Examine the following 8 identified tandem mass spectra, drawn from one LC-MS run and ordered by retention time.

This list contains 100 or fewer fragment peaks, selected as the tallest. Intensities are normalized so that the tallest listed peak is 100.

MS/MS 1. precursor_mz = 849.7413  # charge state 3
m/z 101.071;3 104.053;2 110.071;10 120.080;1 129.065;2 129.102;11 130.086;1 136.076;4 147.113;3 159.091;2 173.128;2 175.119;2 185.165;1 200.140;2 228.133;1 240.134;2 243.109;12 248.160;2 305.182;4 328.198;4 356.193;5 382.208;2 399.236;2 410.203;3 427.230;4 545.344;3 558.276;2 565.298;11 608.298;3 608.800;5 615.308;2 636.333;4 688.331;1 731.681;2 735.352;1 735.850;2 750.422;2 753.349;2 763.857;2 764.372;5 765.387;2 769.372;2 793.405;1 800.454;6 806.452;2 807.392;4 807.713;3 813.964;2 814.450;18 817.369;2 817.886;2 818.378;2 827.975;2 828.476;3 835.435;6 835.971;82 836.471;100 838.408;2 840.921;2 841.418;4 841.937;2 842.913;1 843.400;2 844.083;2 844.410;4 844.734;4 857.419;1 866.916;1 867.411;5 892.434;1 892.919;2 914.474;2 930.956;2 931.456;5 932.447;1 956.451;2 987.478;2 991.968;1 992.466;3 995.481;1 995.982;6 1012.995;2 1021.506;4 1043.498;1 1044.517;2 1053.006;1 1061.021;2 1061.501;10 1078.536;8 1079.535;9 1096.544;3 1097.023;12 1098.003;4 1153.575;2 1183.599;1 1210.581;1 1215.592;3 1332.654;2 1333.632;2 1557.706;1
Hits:
1. GANLAMEKVEASMHGWAQAPYGTK: 0.99
Modifications: none | Monoisotopic mass: 2546.2046 Da | Explained intensity: 32% | Bonds covered: 17 of 23 | Taxon: Akkermansia muciniphila
What each peak is:
m/z 101.071: a2
m/z 104.053: imm(M)
m/z 110.071: imm(H)
m/z 129.065: b2
m/z 129.102: y1-H2O
m/z 130.086: y1-NH3
m/z 136.076: imm(Y)
m/z 147.113: y1
m/z 159.091: imm(W)
m/z 243.109: b3
m/z 248.160: y2
m/z 305.182: y3
m/z 328.198: a4
m/z 356.193: b4
m/z 399.236: a5
m/z 410.203: b5-NH3
m/z 427.230: b5
m/z 558.276: b6
m/z 565.298: y5
m/z 608.298: y11(2+)
m/z 608.800: y11(2+) M+1
m/z 636.333: y6
m/z 735.352: b14(2+)
m/z 735.850: b14(2+) M+1
m/z 763.857: b15(2+)
m/z 817.369: y15(2+)
m/z 835.435: y8
m/z 866.916: y16(2+)
m/z 914.474: b9
m/z 930.956: y17(2+)
m/z 956.451: b18(2+)
m/z 991.968: b19(2+)
m/z 992.466: b19(2+) M+1
m/z 995.481: y18(2+)
m/z 1021.506: y9
m/z 1061.501: y10-NH3
m/z 1078.536: y10
m/z 1079.535: y10 M+1
m/z 1096.544: b11-H2O
m/z 1215.592: y11

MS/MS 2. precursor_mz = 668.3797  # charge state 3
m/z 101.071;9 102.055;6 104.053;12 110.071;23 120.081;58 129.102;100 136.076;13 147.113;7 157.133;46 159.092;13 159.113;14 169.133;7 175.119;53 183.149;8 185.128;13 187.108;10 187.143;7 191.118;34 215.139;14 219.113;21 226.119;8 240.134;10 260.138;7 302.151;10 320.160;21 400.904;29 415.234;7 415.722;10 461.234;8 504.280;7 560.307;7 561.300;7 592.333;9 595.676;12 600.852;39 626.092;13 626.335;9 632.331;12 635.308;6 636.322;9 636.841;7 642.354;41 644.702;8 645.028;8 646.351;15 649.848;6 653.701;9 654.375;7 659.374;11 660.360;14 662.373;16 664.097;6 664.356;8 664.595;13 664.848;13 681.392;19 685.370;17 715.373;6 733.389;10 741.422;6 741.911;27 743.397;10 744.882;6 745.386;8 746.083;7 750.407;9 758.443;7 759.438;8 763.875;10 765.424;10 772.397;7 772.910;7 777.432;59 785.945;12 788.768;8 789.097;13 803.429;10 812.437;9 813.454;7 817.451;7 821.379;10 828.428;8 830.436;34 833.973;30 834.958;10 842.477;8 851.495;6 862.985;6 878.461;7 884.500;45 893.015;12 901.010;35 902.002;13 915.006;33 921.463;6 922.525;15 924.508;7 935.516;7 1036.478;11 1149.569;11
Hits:
1. AFTLALADRVFRPSSPVR: 0.90
Modifications: none | Monoisotopic mass: 2002.1112 Da | Explained intensity: 47% | Bonds covered: 8 of 17 | Taxon: Akkermansia muciniphila
What each peak is:
m/z 120.081: imm(F)
m/z 157.133: LA-CO internal
m/z 175.119: y1
m/z 185.128: LA internal
m/z 187.143: TL-CO internal
m/z 191.118: a2
m/z 215.139: TL internal
m/z 219.113: b2
m/z 302.151: b3-H2O
m/z 320.160: b3
m/z 415.234: b4-H2O
m/z 504.280: b5
m/z 592.333: y10-NH3(2+)
m/z 595.676: y16(3+)
m/z 600.852: y10(2+)
m/z 642.354: y6
m/z 644.702: y17(3+)
m/z 649.848: y11-NH3(2+)
m/z 662.373: p-H2O(3+)
m/z 681.392: b12(2+)
m/z 685.370: y12-NH3(2+)
m/z 741.422: y13-H2O(2+)
m/z 741.911: y13-NH3(2+)
m/z 777.432: y14-NH3(2+)
m/z 785.945: y14(2+)
m/z 803.429: b8
m/z 833.973: y15-NH3(2+)
m/z 842.477: y15(2+)
m/z 884.500: y16-NH3(2+)
m/z 893.015: y16(2+)
m/z 915.006: b17(2+)

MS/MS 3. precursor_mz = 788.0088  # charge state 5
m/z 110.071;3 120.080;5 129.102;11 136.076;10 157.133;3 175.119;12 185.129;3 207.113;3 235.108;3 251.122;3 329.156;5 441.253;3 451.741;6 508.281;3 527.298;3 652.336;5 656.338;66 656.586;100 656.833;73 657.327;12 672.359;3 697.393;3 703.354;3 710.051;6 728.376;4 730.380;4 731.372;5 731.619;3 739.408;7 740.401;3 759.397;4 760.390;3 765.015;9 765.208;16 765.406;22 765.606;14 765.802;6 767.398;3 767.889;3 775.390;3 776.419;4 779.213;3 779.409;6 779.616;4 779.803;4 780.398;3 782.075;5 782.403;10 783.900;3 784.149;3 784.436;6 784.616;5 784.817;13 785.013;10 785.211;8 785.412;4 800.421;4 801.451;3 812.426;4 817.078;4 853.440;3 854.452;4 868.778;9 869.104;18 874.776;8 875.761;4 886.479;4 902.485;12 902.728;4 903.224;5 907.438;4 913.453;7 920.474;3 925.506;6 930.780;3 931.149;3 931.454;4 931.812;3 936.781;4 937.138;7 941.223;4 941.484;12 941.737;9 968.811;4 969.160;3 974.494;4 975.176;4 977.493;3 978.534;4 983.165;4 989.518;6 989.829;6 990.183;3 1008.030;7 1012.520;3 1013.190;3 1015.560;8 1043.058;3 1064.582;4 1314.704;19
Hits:
1. DGRPVTLYILADPWGSPYRYRLGSEQSIPTRTDR: 0.90
Modifications: none | Monoisotopic mass: 3935.0078 Da | Explained intensity: 11% | Bonds covered: 8 of 33 | Taxon: Akkermansia muciniphila
What each peak is:
m/z 136.076: imm(Y)
m/z 175.119: y1
m/z 329.156: b3
m/z 451.741: b8(2+)
m/z 508.281: b9(2+)
m/z 730.380: y13(2+)
m/z 739.408: b7
m/z 780.398: y20(3+)
m/z 874.776: y22(3+)
m/z 974.494: y25(3+)
m/z 1015.560: b9
m/z 1314.704: b12

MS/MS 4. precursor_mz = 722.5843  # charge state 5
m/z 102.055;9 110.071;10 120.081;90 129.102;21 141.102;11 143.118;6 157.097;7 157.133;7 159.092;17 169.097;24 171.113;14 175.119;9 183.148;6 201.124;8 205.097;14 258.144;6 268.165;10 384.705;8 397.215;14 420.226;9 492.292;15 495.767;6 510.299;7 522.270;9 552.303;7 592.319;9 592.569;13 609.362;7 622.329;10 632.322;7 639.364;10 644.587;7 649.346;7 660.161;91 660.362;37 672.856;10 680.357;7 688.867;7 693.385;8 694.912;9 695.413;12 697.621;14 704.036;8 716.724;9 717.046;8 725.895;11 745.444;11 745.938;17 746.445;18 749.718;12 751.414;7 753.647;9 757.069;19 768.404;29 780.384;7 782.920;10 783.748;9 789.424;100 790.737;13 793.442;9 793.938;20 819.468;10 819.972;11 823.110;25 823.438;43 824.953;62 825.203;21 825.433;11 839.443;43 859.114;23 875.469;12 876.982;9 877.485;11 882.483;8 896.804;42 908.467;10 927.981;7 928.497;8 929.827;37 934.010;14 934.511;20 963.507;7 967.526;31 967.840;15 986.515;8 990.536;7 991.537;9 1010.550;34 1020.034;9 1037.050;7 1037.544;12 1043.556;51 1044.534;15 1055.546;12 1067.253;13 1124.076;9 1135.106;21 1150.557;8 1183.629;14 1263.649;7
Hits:
1. HIQLFEAFGVTPPVFAHMPLILNQDGSKMSKR: 0.99
Modifications: none | Monoisotopic mass: 3607.8796 Da | Explained intensity: 37% | Bonds covered: 19 of 31 | Taxon: Akkermansia muciniphila
What each peak is:
m/z 102.055: imm(E)
m/z 110.071: imm(H)
m/z 120.081: imm(F)
m/z 175.119: y1
m/z 258.144: GVT internal
m/z 384.705: b6(2+)
m/z 397.215: y7(2+)
m/z 420.226: b7(2+)
m/z 492.292: b4
m/z 522.270: b9(2+)
m/z 622.329: b11(2+)
m/z 632.322: y11(2+)
m/z 639.364: b5
m/z 649.346: PPVFAH internal
m/z 680.357: y12-NH3(2+)
m/z 688.867: y12(2+)
m/z 757.069: y20(3+)
m/z 768.404: b6
m/z 789.424: y21(3+)
m/z 793.442: y7
m/z 793.938: y14(2+)
m/z 823.110: y22(3+)
m/z 823.438: y22(3+) M+1
m/z 839.443: b7
m/z 908.467: y8
m/z 927.981: y16(2+)
m/z 963.507: y17(2+)
m/z 986.515: b8
m/z 1037.050: y18(2+)
m/z 1037.544: y18(2+) M+1
m/z 1135.106: y20(2+)
m/z 1150.557: y10
m/z 1183.629: y21(2+)
m/z 1263.649: y11

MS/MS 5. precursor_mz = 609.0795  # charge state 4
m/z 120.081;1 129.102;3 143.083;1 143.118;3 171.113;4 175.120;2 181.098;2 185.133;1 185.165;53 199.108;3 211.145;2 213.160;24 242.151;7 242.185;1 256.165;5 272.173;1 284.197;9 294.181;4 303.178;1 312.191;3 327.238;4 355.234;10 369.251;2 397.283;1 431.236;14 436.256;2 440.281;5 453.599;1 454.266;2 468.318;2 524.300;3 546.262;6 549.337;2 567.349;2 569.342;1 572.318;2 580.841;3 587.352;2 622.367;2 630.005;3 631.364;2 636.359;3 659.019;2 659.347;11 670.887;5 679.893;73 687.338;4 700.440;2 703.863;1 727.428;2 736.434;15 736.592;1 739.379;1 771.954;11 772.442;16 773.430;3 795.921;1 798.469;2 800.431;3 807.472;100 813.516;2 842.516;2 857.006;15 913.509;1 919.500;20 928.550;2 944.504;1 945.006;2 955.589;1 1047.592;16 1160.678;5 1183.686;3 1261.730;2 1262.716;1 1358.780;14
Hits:
1. MTIISPSLLAADFSRIGEEARR: 0.90
Modifications: none | Monoisotopic mass: 2432.2846 Da | Explained intensity: 5% | Bonds covered: 6 of 21 | Taxon: Akkermansia muciniphila
What each peak is:
m/z 120.081: imm(F)
m/z 175.120: y1
m/z 630.005: y17(3+)
m/z 659.019: y18(3+)
m/z 659.347: y11-H2O(2+)
m/z 703.863: y12(2+)
m/z 739.379: y13(2+)
m/z 795.921: y14(2+)
m/z 944.504: y17(2+)
m/z 945.006: y17(2+) M+1
Probably mixed in: IVAALPTIKFLLDQGAR (3+), giving b2 213.160, b3 284.197, y3 303.178, b4 355.234, y4 431.236, b5 468.318, y5 546.262, y8 919.500, y9 1047.592, y10 1160.678, y11 1261.730, y12 1358.780

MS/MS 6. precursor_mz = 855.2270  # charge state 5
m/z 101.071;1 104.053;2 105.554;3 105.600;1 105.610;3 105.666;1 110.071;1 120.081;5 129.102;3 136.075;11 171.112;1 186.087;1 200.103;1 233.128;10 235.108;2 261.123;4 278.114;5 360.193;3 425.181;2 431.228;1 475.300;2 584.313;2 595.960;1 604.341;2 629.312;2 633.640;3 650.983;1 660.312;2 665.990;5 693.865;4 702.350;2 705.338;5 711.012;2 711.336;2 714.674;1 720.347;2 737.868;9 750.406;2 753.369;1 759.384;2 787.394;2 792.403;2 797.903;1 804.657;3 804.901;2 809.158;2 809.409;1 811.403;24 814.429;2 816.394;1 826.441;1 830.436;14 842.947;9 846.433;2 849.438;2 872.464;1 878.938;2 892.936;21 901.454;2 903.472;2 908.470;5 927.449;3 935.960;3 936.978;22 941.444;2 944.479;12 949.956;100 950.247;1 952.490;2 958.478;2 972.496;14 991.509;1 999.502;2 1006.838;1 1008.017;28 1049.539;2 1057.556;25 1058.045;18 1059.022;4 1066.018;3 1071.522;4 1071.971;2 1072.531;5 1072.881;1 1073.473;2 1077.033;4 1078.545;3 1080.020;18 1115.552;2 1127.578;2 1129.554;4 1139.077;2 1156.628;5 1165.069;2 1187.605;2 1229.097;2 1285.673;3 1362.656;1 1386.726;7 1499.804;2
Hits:
1. RQGELLEEYREAFYNPYVAAGMGQITEVINPEETRAK: 0.99
Modifications: none | Monoisotopic mass: 4271.0957 Da | Explained intensity: 79% | Bonds covered: 24 of 36 | Taxon: Akkermansia muciniphila
What each peak is:
m/z 101.071: imm(Q)
m/z 104.053: imm(M)
m/z 120.081: imm(F)
m/z 129.102: y1-H2O
m/z 136.075: imm(Y)
m/z 171.112: VA internal
m/z 186.087: QG internal
m/z 200.103: AAG internal
m/z 233.128: PY-CO internal
m/z 261.123: PY internal
m/z 278.114: YN internal
m/z 360.193: PYV internal
m/z 425.181: FYN internal
m/z 431.228: PYVA internal
m/z 475.300: y4
m/z 584.313: b5
m/z 604.341: y5
m/z 629.312: b10-NH3(2+)
m/z 633.640: b15(3+)
m/z 665.990: b16(3+)
m/z 693.865: y12(2+)
m/z 702.350: b11(2+)
m/z 720.347: b17(3+)
m/z 737.868: b12(2+)
m/z 750.406: y13(2+)
m/z 753.369: b18(3+)
m/z 809.409: b7-NH3
m/z 811.403: b13(2+)
m/z 814.429: y14(2+)
m/z 826.441: b7
m/z 830.436: y7
m/z 842.947: y15(2+)
m/z 892.936: b14(2+)
m/z 908.470: y16(2+)
m/z 927.449: y8-NH3
m/z 936.978: y17(2+)
m/z 941.444: b15-NH3(2+)
m/z 944.479: y8
m/z 949.956: b15(2+)
m/z 972.496: y18(2+)
m/z 999.502: y19-NH3(2+)
m/z 1008.017: y19(2+)
m/z 1057.556: y9
m/z 1072.531: b28(3+)
m/z 1080.020: b17(2+)
m/z 1129.554: b18(2+)
m/z 1139.077: y21(2+)
m/z 1156.628: y10
m/z 1165.069: b19(2+)
m/z 1187.605: y22(2+)
m/z 1229.097: b21(2+)
m/z 1285.673: y11
m/z 1386.726: y12
m/z 1499.804: y13

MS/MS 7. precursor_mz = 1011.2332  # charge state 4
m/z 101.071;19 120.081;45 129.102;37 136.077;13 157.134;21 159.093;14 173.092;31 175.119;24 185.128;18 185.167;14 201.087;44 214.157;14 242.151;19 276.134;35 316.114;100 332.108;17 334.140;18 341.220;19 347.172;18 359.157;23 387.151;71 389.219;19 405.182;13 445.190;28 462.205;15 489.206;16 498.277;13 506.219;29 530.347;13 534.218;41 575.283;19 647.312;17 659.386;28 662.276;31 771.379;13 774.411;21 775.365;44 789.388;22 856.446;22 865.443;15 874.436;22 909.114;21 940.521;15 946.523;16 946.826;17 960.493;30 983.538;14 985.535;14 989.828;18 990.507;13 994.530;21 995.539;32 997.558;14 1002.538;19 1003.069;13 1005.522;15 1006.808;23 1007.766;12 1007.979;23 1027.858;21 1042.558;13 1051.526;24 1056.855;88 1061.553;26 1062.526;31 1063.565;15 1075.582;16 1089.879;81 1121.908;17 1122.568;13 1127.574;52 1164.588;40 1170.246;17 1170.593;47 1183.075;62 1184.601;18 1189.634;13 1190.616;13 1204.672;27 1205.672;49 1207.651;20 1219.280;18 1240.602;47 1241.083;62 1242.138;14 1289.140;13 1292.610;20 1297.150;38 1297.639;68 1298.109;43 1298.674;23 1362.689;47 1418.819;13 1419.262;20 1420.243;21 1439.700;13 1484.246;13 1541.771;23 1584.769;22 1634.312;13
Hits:
1. AEDAFQLVSDELMLDGNARQNLATFCQTWDEKQVR: 0.99
Modifications: none | Monoisotopic mass: 4040.8997 Da | Explained intensity: 38% | Bonds covered: 18 of 34 | Taxon: Akkermansia muciniphila
What each peak is:
m/z 101.071: imm(Q)
m/z 120.081: imm(F)
m/z 159.093: imm(W)
m/z 173.092: a2
m/z 175.119: y1
m/z 201.087: b2
m/z 316.114: b3
m/z 332.108: SDE internal
m/z 334.140: DAF internal
m/z 341.220: QLV internal
m/z 347.172: AFQ internal
m/z 359.157: a4
m/z 387.151: b4
m/z 389.219: FQL internal
m/z 489.206: DELM internal
m/z 530.347: y4
m/z 534.218: b5
m/z 659.386: y5
m/z 662.276: b6
m/z 774.411: y6
m/z 775.365: b7
m/z 874.436: b8
m/z 960.493: y7
m/z 1061.553: y8
m/z 1170.246: y30(3+)
m/z 1183.075: y20(2+)
m/z 1219.280: y31(3+)
m/z 1240.602: y21(2+)
m/z 1292.610: y10
m/z 1297.150: y22(2+)
m/z 1439.700: y11
m/z 1584.769: y27(2+)
m/z 1634.312: y28(2+)

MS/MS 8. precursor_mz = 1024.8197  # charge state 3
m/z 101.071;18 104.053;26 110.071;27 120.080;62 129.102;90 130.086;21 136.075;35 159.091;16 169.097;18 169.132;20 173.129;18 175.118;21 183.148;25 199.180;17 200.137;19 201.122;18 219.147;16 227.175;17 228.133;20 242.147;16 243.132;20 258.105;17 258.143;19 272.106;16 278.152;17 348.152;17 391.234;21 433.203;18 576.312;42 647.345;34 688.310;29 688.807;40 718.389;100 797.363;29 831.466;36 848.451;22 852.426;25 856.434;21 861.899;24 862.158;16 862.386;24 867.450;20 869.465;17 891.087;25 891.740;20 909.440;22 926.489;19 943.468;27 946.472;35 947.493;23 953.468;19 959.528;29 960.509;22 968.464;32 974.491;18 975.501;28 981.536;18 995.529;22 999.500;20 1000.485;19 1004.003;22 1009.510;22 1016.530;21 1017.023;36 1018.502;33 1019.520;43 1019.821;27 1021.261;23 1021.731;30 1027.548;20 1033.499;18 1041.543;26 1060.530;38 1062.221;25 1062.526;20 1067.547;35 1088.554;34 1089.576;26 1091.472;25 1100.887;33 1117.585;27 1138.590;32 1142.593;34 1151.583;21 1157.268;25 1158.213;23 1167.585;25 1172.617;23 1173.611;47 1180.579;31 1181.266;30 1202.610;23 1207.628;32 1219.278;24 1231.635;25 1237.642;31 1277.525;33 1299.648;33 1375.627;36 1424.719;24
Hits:
1. WTEPSPDTYAQVFAEMMEQIAAGQLMK: 0.90
Modifications: none | Monoisotopic mass: 3071.4079 Da | Explained intensity: 23% | Bonds covered: 9 of 26 | Taxon: Akkermansia muciniphila
What each peak is:
m/z 101.071: imm(Q)
m/z 104.053: imm(M)
m/z 120.080: imm(F)
m/z 129.102: y1-H2O
m/z 130.086: y1-NH3
m/z 136.075: imm(Y)
m/z 159.091: imm(W)
m/z 278.152: y2
m/z 391.234: y3
m/z 576.312: y5
m/z 647.345: y6
m/z 718.389: y7
m/z 831.466: y8
m/z 959.528: y9
m/z 1088.554: y10
m/z 1375.627: b12

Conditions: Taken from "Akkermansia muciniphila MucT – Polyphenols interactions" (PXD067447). Material from Akkermansia muciniphila ATCC BAA-835 was analysed. Recorded for this sample: strain: MucT (ATCC BAA-835); material: cells; medium: basal medium; treatment: vehicle control; time: 21 h. The protein sample was treated with trypsin for digestion. Peptides were fragmented with HCD and the spectra were recorded on Orbitrap Exploris 480.